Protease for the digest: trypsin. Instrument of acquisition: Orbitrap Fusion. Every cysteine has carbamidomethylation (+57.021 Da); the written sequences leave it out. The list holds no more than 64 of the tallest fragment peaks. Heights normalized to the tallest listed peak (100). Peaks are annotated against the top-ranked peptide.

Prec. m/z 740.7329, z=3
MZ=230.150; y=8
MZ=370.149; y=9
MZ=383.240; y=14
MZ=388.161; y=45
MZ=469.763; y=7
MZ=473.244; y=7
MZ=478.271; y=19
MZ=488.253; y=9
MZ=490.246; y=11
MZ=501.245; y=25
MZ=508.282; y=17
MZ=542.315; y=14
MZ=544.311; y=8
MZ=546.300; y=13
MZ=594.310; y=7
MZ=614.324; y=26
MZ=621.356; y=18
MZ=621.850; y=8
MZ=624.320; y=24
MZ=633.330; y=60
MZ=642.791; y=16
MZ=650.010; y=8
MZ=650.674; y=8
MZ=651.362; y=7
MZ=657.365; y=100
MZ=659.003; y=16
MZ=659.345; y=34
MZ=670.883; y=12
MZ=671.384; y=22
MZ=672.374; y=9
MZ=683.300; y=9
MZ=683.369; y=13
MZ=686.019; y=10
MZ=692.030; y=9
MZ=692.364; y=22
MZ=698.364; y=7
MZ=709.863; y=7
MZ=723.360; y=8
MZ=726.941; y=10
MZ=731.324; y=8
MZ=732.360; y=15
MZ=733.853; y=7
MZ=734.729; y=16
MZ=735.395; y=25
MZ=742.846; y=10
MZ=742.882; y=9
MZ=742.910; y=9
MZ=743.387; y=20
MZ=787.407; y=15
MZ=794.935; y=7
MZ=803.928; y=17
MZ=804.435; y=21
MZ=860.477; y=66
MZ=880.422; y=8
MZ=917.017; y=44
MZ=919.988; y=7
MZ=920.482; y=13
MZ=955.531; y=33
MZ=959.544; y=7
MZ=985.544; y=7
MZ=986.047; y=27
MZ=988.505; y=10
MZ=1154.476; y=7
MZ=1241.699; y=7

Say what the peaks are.
657.365 = y17(3+) | 860.477 = y15(2+) | 633.330 = b11(2+) | 388.161 = b3 | 917.017 = y16(2+) | 955.531 = y8 | 614.324 = b5 | 501.245 = b4 | 624.320 = b11-H2O(2+) | 804.435 = y14(2+)+i | 478.271 = y8(2+) | 621.356 = y11(2+) | 803.928 = y14(2+) | 734.729 = prec-H2O(3+) | 383.240 = y3 | 542.315 = y9(2+) | 546.300 = y4 | 670.883 = y12(2+) | 490.246 = b8(2+) | 370.149 = b3-H2O | 230.150 = TK internal | 880.422 = b7 | 985.544 = y17(2+) | 794.935 = y14-H2O(2+) | 1241.699 = y11 | 469.763 = y8-NH3(2+)

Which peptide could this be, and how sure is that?
SYHLLEHVGTKPNVVYHVK (confident, 99%)